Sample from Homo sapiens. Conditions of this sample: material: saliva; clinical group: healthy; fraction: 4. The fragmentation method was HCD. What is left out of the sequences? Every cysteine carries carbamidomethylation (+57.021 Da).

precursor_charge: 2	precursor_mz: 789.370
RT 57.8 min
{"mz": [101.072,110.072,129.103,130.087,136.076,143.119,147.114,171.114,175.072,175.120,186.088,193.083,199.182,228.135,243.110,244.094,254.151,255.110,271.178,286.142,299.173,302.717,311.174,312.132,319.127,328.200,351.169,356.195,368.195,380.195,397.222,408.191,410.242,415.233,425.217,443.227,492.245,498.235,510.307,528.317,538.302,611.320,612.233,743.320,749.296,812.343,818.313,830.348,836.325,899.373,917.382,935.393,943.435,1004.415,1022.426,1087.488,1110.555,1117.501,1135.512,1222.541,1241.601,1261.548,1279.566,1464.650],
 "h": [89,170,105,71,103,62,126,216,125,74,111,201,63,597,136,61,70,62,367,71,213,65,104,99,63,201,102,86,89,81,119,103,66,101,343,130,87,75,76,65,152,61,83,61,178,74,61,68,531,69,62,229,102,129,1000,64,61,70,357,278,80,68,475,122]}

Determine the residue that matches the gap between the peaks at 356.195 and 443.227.
The step is 87.032; serine (S) has residue mass 87.032 and matches it.

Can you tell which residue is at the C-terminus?
Serine, symbol S.

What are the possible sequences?
* LGGAGSISVSHSGMGSSS (prob. 99%)

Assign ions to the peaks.
110.07 -> imm. H, 143.12 -> a2, 171.11 -> b2, 175.07 -> y2-H2O, 186.09 -> GGA internal, 193.08 -> y2, 228.14 -> b3, 243.11 -> GGAG internal, 271.18 -> a4, 299.17 -> b4, 312.13 -> SHS internal, 319.13 -> y4-H2O, 328.20 -> a5, 356.20 -> b5, 415.23 -> a6, 425.22 -> b6-H2O, 443.23 -> b6, 538.30 -> b7-H2O, 612.23 -> y7, 749.30 -> y8, 818.31 -> y9-H2O, 836.33 -> y9, 917.38 -> y10-H2O, 935.39 -> y10, 1004.42 -> y11-H2O, 1022.43 -> y11, 1110.56 -> b13, 1117.50 -> y12-H2O, 1135.51 -> y12, 1222.54 -> y13, 1241.60 -> b14, 1261.55 -> y14-H2O, 1279.57 -> y14, 1464.65 -> y17